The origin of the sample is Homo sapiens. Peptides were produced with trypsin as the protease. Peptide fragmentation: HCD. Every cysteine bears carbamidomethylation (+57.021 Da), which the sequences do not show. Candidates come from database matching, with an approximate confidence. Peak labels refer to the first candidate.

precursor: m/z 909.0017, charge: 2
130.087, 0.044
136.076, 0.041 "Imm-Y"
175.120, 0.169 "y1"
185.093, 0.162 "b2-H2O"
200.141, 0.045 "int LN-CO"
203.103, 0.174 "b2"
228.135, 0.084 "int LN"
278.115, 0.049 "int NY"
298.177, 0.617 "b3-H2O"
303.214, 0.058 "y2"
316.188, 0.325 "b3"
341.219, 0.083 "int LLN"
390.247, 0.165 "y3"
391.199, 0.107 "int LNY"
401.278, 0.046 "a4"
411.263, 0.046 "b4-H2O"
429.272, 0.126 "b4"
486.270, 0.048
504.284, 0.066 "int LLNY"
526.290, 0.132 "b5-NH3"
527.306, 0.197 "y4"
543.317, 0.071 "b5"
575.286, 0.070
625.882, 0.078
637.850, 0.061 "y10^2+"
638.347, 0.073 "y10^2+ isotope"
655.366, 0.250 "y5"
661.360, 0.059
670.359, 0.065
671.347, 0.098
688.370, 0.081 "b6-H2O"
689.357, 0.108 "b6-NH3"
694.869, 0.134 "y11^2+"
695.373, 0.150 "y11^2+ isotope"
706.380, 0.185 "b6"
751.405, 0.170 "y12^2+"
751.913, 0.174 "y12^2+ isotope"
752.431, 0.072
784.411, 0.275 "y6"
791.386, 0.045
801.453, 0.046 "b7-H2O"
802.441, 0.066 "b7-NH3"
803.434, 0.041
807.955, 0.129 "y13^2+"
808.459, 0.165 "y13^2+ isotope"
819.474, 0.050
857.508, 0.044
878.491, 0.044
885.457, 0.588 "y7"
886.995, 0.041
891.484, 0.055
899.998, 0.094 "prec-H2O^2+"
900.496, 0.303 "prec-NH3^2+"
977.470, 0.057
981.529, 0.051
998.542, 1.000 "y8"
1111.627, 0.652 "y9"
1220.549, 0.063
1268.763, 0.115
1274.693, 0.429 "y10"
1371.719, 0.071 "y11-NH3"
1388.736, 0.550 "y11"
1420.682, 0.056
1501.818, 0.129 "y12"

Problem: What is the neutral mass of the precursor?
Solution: It comes to 1815.989 Da, via (m/z − 1.00728) × 2.

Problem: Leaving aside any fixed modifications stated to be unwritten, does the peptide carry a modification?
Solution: Nope.

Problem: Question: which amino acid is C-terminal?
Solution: Arginine, written R.

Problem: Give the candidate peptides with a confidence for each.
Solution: TTLLNYILTEQHSKR (99%)

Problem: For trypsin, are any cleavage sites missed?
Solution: The enzyme failed to cut after K14, giving a count of 1.